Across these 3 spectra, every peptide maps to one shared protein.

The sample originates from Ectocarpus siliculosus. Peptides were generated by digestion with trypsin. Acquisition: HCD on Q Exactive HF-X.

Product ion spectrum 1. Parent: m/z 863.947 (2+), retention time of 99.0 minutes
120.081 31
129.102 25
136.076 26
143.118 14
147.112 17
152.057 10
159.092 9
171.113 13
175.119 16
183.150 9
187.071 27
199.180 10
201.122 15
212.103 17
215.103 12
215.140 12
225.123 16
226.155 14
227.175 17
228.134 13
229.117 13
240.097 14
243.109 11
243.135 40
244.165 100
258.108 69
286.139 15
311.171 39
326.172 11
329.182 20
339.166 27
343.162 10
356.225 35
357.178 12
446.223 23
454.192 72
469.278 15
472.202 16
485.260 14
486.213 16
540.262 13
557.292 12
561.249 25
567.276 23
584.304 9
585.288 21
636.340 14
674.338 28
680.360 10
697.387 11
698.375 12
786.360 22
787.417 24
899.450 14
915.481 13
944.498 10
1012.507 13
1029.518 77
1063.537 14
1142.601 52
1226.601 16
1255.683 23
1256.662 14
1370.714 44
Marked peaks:
147.112,y1
244.165,y2
446.223,y4
561.249,y5
674.338,y6
787.417,y7
915.481,y8
1029.518,y9
1142.601,y10
1255.683,y11
1370.714,y12
187.071,b2
258.108,b3
357.178,b4
472.202,b5
585.288,b6
698.375,b7
129.102,y1-H2O
226.155,y2-H2O
240.097,b3-H2O
339.166,b4-H2O
454.192,b5-H2O
567.276,b6-H2O
680.360,b7-H2O
329.182,a4
557.292,a6
143.118,AV-CO internal
171.113,AV internal
199.180,LI-CO internal
201.122,DL-CO internal
215.103,VD internal
227.175,LI internal
228.134,IN internal
229.117,DL internal
243.109,NQ internal
286.139,AVD internal
343.162,GAVD internal
469.278,LINQ internal
What it could be: {"EGAVDLINQLLDSDPK": "very strong"}

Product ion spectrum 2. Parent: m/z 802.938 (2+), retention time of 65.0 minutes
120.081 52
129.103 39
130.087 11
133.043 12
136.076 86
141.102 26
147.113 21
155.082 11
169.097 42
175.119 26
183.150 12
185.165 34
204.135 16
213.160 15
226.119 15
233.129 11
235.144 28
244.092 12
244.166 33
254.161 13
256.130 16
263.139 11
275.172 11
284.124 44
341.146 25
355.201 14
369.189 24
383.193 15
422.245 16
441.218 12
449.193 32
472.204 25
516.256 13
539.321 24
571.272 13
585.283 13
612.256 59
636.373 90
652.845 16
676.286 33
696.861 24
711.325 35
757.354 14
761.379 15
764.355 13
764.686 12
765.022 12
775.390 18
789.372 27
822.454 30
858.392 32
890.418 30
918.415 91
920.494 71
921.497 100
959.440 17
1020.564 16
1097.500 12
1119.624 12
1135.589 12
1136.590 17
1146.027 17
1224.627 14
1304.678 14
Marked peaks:
147.113,y1
244.166,y2
539.321,y5
636.373,y6
822.454,y7
1224.627,y11
696.861,y13^2
213.160,b2
129.103,y1-H2O
130.087,y1-NH3
185.165,a2
What it could be: {"LVPASTDVWPPPTPK": "very strong"}

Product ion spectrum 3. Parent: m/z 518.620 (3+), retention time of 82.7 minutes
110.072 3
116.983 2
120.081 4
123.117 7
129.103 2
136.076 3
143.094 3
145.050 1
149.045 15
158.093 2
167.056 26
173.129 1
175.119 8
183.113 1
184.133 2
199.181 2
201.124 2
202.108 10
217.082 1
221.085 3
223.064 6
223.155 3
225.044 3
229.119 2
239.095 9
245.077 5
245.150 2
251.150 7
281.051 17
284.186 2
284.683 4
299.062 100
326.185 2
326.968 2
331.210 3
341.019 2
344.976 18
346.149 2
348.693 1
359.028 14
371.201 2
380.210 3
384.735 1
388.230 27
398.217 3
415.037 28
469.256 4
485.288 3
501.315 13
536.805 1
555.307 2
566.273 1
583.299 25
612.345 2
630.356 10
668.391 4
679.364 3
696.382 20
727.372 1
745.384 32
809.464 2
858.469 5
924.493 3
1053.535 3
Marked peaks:
175.119,y1
331.210,y3
388.230,y4
501.315,y5
630.356,y6
745.384,y7
858.469,y8
251.150,b2
398.217,b3
469.256,b4
583.299,b5
696.382,b6
348.693,b6^2
809.464,b7
924.493,b8
1053.535,b9
158.093,y1-NH3
371.201,y4-NH3
612.345,y6-H2O
727.372,y7-H2O
380.210,b3-H2O
566.273,b5-NH3
223.155,a2
555.307,a5
668.391,a6
110.072,imm H
120.081,imm F
What it could be: {"HLFANLLDELGGVR": "very strong"}

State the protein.
Calcium/calmodulin-dependent protein kinase IV (PK, D8LEH8).

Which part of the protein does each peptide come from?
EGAVDLINQLLDSDPK (289-304), HLFANLLDELGGVR (640-653), LVPASTDVWPPPTPK (684-698).

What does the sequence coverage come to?
Sequence coverage: 45/818 residues, 6%.